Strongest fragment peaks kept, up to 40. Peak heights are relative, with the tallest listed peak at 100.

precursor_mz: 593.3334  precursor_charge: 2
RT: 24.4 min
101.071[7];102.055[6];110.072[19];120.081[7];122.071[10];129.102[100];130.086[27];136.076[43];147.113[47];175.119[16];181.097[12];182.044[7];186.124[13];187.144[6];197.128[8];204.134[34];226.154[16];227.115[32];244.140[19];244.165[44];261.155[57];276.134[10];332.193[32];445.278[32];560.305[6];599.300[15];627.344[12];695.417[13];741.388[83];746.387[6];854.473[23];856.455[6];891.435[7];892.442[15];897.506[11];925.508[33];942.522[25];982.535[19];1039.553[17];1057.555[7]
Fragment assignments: 147.113 = y1 +K, 261.155 = y2 +N, 332.193 = y3 +A, 445.278 = y4 +L, 560.305 = y5 +D, 741.388 = b8, 854.473 = b9 +L, 925.508 = b10 +A, 1039.553 = b11 +N, 129.102 = y1-H2O, 130.086 = y1-NH3, 856.455 = y8-NH3
Match: ALAGNKADLANK
ID confidence: 85%
PTMs: none
Molecular formula: C50H88N16O17
Explained intensity: 51%
Bond coverage: 5 of 11
Specificity: one end was not made by the enzyme
Residues whose order the peaks leave open: A1-A7

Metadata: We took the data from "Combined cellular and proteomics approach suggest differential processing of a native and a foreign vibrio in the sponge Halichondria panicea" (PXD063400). The sample: organism: Halichondria panicea; material: dissociated sponge cells. The digest was prepared with trypsin. Data were collected with HCD fragmentation on Q Exactive Plus.